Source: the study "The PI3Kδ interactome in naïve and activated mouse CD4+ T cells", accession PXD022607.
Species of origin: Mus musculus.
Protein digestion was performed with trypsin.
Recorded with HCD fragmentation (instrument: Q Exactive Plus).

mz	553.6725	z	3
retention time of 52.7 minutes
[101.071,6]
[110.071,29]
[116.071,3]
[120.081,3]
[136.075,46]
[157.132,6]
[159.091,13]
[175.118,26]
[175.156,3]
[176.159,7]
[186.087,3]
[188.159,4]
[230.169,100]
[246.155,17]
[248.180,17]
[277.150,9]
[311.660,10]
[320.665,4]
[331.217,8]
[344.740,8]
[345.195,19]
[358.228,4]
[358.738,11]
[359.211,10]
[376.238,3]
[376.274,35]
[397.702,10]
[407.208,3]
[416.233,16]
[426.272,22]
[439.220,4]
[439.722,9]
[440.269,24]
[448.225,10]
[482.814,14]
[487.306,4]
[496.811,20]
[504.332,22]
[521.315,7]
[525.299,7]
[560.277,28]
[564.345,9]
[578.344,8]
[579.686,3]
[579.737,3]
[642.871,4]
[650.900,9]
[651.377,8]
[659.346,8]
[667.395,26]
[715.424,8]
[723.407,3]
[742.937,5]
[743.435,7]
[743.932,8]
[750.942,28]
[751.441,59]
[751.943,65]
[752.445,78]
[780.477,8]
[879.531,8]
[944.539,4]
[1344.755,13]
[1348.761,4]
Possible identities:
#1 (+229.16)-EK(+229.16)YLYQK(+229.16) (confidence 0.99)
Molecular formula: C70[13C]12H130N13[15N]3O19
Monoisotopic mass: 1658.0012 Da
Error: -3.3 ppm
Share of listed intensity explained: 35%
Protein: Pescadillo homolog (Pes1, Q9EQ61)
Position in protein: 540-546
Order not shown by the fragments: none
Peak assignments: [(230.169, "tag ion"), (136.075, "immonium Y"), (376.274, "y1"), (667.395, "y3"), (440.269, "b3++"), (504.332, "y2"), (496.811, "b4++"), (358.738, "b2++"), (359.211, "b1"), (650.900, "y6++"), (331.217, "a1"), (578.344, "b5++"), (780.477, "y4"), (879.531, "b3"), (101.071, "immonium Q"), (487.306, "y2-NH3")]